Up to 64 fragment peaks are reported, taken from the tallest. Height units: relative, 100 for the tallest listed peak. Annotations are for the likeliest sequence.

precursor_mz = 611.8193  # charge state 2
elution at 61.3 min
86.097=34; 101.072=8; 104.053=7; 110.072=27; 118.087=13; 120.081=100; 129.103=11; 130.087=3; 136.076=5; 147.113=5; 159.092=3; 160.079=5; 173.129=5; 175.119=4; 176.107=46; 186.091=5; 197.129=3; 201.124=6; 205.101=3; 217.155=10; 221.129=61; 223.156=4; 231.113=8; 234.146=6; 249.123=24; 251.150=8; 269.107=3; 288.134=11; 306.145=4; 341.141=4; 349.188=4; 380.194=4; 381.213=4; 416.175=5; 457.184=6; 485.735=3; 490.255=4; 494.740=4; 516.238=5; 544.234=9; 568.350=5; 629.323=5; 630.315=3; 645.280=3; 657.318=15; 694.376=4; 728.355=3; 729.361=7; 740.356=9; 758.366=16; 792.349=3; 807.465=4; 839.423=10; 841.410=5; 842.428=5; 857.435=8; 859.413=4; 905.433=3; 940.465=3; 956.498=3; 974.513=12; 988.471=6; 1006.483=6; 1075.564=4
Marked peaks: imm(F) (120.081) | a2 (221.129) | imm(L/I) (86.097) | imm(H) (110.072) | b2 (249.123) | y1 (118.087) | y9 (974.513) | b3-H2O (288.134) | y2 (217.155) | b2-H2O (231.113) | internal HL (251.150) | imm(M) (104.053) | b9-H2O (988.471) | internal TV (201.124) | b9 (1006.483) | y5 (568.350) | internal TV-CO (173.129) | internal FMH (416.175) | b3 (306.145) | b9-H2O^2 (494.740) | y10 (1075.564) | internal HL-CO (223.156) | y9-H2O (956.498) | b7 (792.349) | b8 (905.433) | internal MH (269.107)
Sequence: FTGAFMHLTVV
ID confidence: 0.99
Other possibilities: nothing close
PTMs: none
Formula: C58H87N13O14S
Error: +2.0 ppm
Source protein: Beta-ketosynthase StlD (stlD, A0A6L9JQ33)
Position in protein: 372-382

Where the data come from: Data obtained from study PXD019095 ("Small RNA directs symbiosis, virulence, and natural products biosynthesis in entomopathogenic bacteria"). Biological source: Photorhabdus laumondii. Enzyme used for proteolysis: trypsin. Instrument = Q Exactive.